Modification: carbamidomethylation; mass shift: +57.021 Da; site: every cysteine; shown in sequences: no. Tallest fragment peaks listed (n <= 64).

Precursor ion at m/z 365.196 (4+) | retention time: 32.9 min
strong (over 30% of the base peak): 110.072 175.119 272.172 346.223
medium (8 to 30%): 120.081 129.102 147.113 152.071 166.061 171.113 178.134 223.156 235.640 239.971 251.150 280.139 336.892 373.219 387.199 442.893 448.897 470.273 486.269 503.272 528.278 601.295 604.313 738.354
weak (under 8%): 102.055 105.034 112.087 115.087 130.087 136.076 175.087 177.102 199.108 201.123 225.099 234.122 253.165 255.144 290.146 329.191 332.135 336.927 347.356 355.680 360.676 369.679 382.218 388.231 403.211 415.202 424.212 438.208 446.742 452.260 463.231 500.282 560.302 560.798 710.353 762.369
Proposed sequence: LHSDLERHPTPR
Confidence: 99%
Runners-up: none close
PTMs: none
Chemical formula: C62H100N22O19
Bonds covered: 9 of 11
Species: Homo sapiens
Neutral mass: 1456.755 Da
Peak identities: 175.119 -> y1 | 272.172 -> y2 | 373.219 -> y3 | 470.273 -> y4 | 235.640 -> y4++ | 382.218 -> y6++ | 446.742 -> y7++ | 560.798 -> y9++ | 604.313 -> y10++ | 403.211 -> y10+++ | 448.897 -> y11+++ | 336.927 -> y11++++ | 251.150 -> b2 | 452.260 -> y4-H2O | 223.156 -> a2 | 171.113 -> internal PT-CO | 199.108 -> internal PT | 225.099 -> internal HS | 102.055 -> imm. E | 110.072 -> imm. H | 112.087 -> imm. R-NH3

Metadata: Organism(s): Homo sapiens. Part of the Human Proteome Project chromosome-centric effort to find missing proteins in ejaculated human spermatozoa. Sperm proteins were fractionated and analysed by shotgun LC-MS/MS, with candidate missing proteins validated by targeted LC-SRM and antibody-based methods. Recorded for this sample: material: ejaculated spermatozoa. Cleavage enzyme: trypsin. The technique used to fragment the peptides was HCD.